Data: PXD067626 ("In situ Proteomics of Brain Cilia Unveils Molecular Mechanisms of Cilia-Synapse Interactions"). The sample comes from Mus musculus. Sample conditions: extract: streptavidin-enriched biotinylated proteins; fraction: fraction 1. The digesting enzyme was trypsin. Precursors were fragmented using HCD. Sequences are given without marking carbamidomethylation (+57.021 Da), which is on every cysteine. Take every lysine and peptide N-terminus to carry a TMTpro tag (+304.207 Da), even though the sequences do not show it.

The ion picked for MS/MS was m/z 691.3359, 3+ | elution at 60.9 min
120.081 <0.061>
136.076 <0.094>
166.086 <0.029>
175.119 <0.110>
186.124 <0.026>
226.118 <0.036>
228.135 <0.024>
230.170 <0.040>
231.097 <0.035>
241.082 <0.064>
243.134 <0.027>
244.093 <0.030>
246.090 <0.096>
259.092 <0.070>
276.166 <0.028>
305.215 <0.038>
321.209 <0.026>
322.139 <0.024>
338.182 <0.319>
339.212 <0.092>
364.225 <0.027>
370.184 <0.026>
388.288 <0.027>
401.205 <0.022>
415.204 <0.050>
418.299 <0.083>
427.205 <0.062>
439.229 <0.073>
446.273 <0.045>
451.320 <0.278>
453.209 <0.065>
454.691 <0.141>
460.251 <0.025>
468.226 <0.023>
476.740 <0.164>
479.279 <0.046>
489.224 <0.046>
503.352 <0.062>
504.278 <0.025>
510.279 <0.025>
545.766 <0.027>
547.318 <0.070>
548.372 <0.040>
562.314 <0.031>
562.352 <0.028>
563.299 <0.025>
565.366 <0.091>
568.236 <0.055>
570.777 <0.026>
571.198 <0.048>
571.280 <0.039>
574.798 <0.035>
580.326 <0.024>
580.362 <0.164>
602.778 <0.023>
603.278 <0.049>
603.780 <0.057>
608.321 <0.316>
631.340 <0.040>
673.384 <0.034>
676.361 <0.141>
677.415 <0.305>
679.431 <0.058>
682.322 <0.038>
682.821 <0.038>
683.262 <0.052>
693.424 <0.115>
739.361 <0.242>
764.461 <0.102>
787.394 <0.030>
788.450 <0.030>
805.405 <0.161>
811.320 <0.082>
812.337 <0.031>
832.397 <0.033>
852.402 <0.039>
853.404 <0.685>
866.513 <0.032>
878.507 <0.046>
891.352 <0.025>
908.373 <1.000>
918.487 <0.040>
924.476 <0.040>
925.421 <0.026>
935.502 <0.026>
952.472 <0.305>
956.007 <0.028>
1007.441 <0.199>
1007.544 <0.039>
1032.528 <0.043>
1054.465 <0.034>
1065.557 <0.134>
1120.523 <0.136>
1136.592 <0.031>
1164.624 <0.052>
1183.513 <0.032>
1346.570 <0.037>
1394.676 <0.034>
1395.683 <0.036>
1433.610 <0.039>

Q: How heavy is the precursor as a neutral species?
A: 2070.986 Da, obtained as 3 × (m/z − 1.00728).

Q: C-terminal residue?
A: Arginine, symbol R.

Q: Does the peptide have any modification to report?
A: None.

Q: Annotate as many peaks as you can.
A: Imm-Y (136.076), y1 (175.119), internal PQ (226.118), internal QD (244.093), internal MN (246.090), intact tag (305.215), y2 (338.182), y3 (453.209), y7++ (454.691), b2 (479.279), y4 (568.236), internal PQDDD (571.198), a3 (580.326), b3 (608.321), y5 (683.262), b4 (739.361), y6 (811.320), b5 (853.404), y7-NH3 (891.352), y7 (908.373), a6 (924.476), b6 (952.472), y8 (1007.441), b7 (1065.557), y9 (1120.523), b8 (1164.624)

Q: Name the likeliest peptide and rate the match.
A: SSEMNVLVPQDDDYR
Confidence in the match: 99%

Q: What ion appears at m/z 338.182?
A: m/z 338.182 is identified as y2, representing the last 2 residues (YR), charge 1+.

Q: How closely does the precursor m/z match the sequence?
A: The calculated m/z equals 691.3357; accordingly, the error equals +0.3 ppm.

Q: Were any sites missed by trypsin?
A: None were missed.

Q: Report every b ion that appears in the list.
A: b2, b3, b4, b5, b6, b7 and b8.